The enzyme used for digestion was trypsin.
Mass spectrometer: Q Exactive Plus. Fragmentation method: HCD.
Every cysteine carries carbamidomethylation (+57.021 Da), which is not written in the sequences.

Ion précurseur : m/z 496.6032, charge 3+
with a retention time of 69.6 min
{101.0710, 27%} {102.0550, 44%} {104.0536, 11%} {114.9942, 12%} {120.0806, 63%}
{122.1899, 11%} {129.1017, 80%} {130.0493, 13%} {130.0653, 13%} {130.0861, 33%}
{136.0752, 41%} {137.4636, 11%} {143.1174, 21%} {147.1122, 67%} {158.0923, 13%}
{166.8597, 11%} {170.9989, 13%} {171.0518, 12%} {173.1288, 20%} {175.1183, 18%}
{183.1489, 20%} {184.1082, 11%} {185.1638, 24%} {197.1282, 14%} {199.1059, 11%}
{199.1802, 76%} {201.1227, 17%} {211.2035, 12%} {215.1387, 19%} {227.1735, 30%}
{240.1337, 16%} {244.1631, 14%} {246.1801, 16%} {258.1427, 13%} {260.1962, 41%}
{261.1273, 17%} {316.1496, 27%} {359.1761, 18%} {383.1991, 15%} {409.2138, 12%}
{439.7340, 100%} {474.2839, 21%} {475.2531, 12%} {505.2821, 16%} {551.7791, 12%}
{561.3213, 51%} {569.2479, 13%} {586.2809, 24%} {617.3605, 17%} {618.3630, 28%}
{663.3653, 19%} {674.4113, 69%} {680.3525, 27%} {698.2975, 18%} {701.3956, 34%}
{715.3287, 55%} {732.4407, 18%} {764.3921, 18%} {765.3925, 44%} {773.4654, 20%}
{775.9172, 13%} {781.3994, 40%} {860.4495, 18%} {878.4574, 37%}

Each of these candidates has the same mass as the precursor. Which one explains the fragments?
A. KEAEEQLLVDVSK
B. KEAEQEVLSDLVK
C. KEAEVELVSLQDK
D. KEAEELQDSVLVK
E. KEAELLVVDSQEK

B

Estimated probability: 0.99
What each peak is: 101.0710 = Imm-Q, 102.0550 = Imm-E, 129.1017 = y1-H2O, 130.0861 = y1-NH3, 147.1122 = y1, 240.1337 = b2-H2O, 246.1801 = y2, 258.1427 = b2, 316.1496 = int(LSD), 474.2839 = y4, 561.3213 = y5, 569.2479 = b5-NH3, 586.2809 = b5, 674.4113 = y6, 680.3525 = y12^2, 698.2975 = b6-NH3, 715.3287 = b6, 773.4654 = y7